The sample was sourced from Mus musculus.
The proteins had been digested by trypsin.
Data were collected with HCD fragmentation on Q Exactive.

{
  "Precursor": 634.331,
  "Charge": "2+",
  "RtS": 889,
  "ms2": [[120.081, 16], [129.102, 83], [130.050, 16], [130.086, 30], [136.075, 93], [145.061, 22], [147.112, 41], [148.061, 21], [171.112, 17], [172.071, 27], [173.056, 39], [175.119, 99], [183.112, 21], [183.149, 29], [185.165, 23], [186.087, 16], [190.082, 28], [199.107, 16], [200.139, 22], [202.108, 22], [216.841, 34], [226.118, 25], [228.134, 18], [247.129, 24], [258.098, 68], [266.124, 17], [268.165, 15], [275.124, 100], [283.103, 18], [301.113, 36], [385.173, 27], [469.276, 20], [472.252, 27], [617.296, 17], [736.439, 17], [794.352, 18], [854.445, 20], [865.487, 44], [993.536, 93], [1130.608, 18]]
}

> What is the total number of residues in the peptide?
Peptide length = 10 residues.

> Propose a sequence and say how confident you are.
#1 HHQEVISVYR | 0.99

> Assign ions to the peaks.
275.124 -> b2; 175.119 -> y1; 993.536 -> y8; 136.075 -> Imm-Y; 865.487 -> y7; 385.173 -> b3-H2O; 247.129 -> a2; 1130.608 -> y9; 736.439 -> y6

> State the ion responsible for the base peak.
m/z: 275.124 | Ion: b2 | Description: the first 2 residues (HH), charge 1+

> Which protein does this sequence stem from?
Ankycorbin (Rai14, Q9EP71), residues 937 to 946.

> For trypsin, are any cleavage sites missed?
Zero missed sites.

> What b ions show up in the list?
b2.